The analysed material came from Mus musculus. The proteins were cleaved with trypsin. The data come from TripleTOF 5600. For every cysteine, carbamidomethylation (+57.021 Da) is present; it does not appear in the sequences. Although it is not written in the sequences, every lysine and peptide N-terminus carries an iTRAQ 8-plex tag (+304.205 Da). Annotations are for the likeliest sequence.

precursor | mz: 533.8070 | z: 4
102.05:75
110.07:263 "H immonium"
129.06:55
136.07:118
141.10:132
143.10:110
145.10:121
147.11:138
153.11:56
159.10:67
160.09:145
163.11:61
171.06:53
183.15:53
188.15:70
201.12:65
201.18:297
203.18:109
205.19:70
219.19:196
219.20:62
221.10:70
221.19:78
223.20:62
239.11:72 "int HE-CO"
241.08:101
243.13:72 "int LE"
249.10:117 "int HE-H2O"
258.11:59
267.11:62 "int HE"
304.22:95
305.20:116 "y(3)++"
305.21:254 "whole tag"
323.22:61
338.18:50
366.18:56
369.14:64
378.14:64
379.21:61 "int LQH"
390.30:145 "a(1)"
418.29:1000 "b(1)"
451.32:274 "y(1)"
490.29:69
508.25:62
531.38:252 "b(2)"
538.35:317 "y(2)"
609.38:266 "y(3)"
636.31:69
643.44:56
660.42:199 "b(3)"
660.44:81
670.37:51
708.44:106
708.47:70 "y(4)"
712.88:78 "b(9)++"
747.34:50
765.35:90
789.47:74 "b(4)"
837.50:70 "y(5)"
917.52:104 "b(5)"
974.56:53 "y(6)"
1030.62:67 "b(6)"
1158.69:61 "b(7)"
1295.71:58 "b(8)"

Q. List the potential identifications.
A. LLEEQLQHEVASK - confident

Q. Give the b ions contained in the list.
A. b1, b2, b3, b4, b5, b6, b7, b8 and b9.

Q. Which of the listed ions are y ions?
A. y1, y2, y3, y4, y5 and y6.

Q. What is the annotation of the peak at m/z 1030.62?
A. Ion: b(6). m/z: 1030.62. Corresponds to the first 6 residues (LLEEQL), charge 1+.

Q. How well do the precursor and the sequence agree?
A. Calculation gives m/z 533.8097, hence an error of -5.1 ppm.